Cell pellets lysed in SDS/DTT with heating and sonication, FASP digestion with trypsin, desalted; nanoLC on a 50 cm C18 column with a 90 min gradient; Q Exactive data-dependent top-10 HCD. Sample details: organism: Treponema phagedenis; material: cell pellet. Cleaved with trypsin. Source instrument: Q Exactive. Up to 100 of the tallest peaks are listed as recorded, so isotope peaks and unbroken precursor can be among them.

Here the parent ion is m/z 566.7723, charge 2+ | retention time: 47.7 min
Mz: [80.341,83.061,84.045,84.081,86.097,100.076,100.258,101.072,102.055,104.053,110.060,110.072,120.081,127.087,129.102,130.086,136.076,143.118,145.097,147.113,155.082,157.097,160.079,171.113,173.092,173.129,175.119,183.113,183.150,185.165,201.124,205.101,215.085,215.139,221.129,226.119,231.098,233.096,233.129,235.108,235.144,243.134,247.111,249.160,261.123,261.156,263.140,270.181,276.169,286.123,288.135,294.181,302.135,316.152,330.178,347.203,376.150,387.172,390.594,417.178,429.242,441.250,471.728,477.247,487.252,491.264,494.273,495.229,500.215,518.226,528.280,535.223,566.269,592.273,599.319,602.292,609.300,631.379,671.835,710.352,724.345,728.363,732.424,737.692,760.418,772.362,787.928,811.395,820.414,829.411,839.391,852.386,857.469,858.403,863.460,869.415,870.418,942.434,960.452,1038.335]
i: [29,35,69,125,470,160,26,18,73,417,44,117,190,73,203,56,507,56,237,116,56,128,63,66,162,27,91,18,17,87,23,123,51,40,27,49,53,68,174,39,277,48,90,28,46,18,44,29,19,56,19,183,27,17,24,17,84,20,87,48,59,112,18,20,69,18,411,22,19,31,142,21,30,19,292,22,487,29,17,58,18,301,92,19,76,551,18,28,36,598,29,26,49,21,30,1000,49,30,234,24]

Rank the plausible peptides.
ATMTEASFFK
Confidence: near certain
Other possibilities: none

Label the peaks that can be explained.
84.045  imm E-H2O
84.081  imm K-NH3
102.055  imm E
104.053  imm M
120.081  imm F
129.102  y1-H2O
130.086  y1-NH3
145.097  a2
147.113  y1
155.082  b2-H2O
173.092  b2
276.169  y2-H2O
286.123  b3-H2O
294.181  y2
302.135  int. TEA
387.172  b4-H2O
441.250  y3
471.728  y8-H2O++
528.280  y4
599.319  y5
710.352  y6-H2O
728.363  y6
811.395  y7-H2O
829.411  y7
942.434  y8-H2O
960.452  y8
Further peaks fit a co-eluting peptide: VYPYDFTAR, charge 2, m/z 566.28; its peaks: y1 175.119, b2 263.140, y3 347.203, y4 494.273, y5 609.300, y6 772.362, y7 869.415